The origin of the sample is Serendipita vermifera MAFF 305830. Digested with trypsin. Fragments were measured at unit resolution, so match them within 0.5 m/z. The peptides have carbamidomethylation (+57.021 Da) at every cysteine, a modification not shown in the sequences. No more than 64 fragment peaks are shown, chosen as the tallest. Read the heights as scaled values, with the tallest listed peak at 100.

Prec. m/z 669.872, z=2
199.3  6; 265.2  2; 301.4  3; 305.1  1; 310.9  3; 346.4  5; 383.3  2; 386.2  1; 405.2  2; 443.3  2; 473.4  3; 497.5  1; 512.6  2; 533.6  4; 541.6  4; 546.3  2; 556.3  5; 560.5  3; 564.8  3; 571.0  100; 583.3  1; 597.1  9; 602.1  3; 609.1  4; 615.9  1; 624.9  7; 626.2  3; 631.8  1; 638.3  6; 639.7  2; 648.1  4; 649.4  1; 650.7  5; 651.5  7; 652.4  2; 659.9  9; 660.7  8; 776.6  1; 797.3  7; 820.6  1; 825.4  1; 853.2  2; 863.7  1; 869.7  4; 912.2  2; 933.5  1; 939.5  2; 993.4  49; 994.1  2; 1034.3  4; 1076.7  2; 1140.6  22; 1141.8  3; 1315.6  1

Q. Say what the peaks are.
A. y3+ +ASK at 305.1, y7+ at 797.3, y9+ +PV at 993.4, y10+ +F at 1140.6, y10++ at 571.0, b2+ +VV at 199.3, b3+ +F at 346.4, b4+ +P at 443.3, b8+ at 933.5, y10+ isotope at 1141.8

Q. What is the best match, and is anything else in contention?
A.
  VVFPVDYITASK - 99%

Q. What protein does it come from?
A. Phosphoglycerate kinase (M408DRAFT_25707, A0A0C3B3I4), residues 280 to 291.